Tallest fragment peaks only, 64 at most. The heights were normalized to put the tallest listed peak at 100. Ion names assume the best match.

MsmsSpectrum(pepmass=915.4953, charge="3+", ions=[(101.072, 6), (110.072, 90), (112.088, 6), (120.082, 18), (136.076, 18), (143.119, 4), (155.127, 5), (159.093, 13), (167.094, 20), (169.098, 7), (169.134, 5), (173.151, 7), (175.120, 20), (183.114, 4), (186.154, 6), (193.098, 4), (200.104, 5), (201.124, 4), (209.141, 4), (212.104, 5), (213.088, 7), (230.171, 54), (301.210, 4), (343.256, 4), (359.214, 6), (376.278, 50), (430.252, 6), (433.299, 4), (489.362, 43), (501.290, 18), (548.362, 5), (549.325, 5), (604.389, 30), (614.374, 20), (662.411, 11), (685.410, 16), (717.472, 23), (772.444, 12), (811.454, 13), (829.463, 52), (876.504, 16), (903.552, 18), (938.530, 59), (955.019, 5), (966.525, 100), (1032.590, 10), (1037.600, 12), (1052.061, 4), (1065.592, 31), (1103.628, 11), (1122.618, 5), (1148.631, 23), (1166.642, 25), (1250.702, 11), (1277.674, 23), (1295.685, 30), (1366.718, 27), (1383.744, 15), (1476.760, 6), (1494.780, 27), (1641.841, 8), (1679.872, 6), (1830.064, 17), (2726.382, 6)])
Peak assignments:
y1 +K(+229.16) 376.278
y2 +L 489.362
y3 +D 604.389
y4 +I 717.472
y5 +W 903.552
y6 +E 1032.590
y7 +A 1103.628
y8 +F 1250.702
b1 +(+229.16)-E 359.214
b2 +A 430.252
b3 +A 501.290
b4 +I 614.374
b5 +A 685.410
b6 +S 772.444
b7 +G 829.463
b8 +H 966.525
b9 +V 1065.592
b10 +T 1166.642
b11 +E 1295.685
b12 +A 1366.718
b13 +Q 1494.780
b14 +F 1641.841
b7-H2O 811.454
b10-H2O 1148.631
b11-H2O 1277.674
b13-H2O 1476.760
a8 938.530
a9 1037.600
internal VT-H2O 183.114
internal AQ 200.104
internal VT 201.124
Imm-Q 101.072
Imm-H 110.072
Imm-F 120.082
Imm-W 159.093
intact tag 230.171
Shortlist:
#1 (+229.16)-EAAIASGHVTEAQFAEWIDLK(+229.16) (prob. 99%)
Molecular formula: C119[13C]8H196N28[15N]2O37
Calculated mass: 2743.4587 Da
Cleavages seen: 20 of 20
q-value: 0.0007
From protein: Fumarate hydratase class II (fumC, Q0K515)
Protein positions: 442-462
Observed mass: 2743.464 Da
Order taken from the database: none

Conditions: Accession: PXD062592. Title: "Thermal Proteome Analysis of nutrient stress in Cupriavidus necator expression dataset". Source organism: Cupriavidus necator H16. The sample: strain: H16; material: cells. The sample was digested using trypsin. Recorded on Q Exactive. The peak lists were processed by MaxQuant, which moves fragments of known charge to their 1+ m/z.